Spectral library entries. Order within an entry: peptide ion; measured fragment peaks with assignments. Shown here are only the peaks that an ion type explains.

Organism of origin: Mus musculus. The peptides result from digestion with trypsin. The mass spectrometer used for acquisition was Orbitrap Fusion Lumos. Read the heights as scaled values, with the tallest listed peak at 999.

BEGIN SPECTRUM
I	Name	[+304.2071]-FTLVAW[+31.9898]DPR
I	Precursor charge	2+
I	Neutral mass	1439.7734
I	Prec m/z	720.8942
> 158.0920 12 "y(1)-NH3"
> 175.1186 125 "y(1)"
> 254.1607 27 "y(2)-H2O"
> 255.1448 67 "y(2)-NH3"
> 272.1713 999 "y(2)"
> 305.2138 20 "cleaved tag"
> 424.2874 22 "a(1)"
> 452.2822 61 "b(1)"
> 553.3296 57 "b(2)"
> 588.2409 14 "y(4)-NH3"
> 638.4187 14 "a(3)"
> 648.4028 13 "b(3)-H2O"
> 666.4135 72 "b(3)"
> 737.4868 11 "a(4)"
> 765.4818 65 "b(4)"
> 836.5181 23 "b(5)"
> 1054.5870 10 "b(6)"
> 1169.6125 116 "b(7)"
END SPECTRUM
Chance of being right: 0.90

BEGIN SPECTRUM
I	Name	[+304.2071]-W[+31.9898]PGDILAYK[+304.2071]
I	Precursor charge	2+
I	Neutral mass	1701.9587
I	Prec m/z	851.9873
> 136.0755 231 "imm(Y)"
> 270.1067 134 "int PGD"
> 305.2141 563 "cleaved tag"
> 451.3190 999 "y(1)"
> 495.2916 179 "a(1)"
> 523.2831 684 "b(1)"
> 614.3818 194 "y(2)"
> 685.4188 290 "y(3)"
> 792.3820 364 "b(4)"
> 798.4988 125 "y(4)"
> 905.4670 237 "b(5)"
> 911.5928 161 "y(5)"
> 1018.5544 205 "b(6)"
> 1089.5914 144 "b(7)"
> 1180.6858 305 "y(8)"
END SPECTRUM
Chance of being right: 0.90

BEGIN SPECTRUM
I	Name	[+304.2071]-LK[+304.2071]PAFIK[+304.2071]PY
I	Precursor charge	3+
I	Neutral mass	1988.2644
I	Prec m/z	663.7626
> 120.0803 69 "imm(F)"
> 279.1335 487 "y(2)"
> 305.2139 774 "cleaved tag"
> 316.1648 108 "int PAF"
> 390.3030 240 "a(1)"
> 418.2982 586 "b(1)"
> 711.4366 410 "y(3)"
> 824.5229 171 "y(4)"
> 850.6003 999 "b(2)"
> 861.5524 641 "int PAFIK[+304.2071]"
> 971.5878 119 "y(5)"
> 990.6945 107 "a(4)"
> 1018.6896 361 "b(4)"
> 1137.7644 252 "a(5)"
> 1139.6805 449 "y(7)"
> 1165.7574 779 "b(5)"
> 1250.8455 141 "a(6)"
> 1278.8434 576 "b(6)"
> 1571.9814 167 "y(8)"
> 1683.1466 86 "a(7)"
> 1711.1467 664 "b(7)"
END SPECTRUM
Chance of being right: 0.99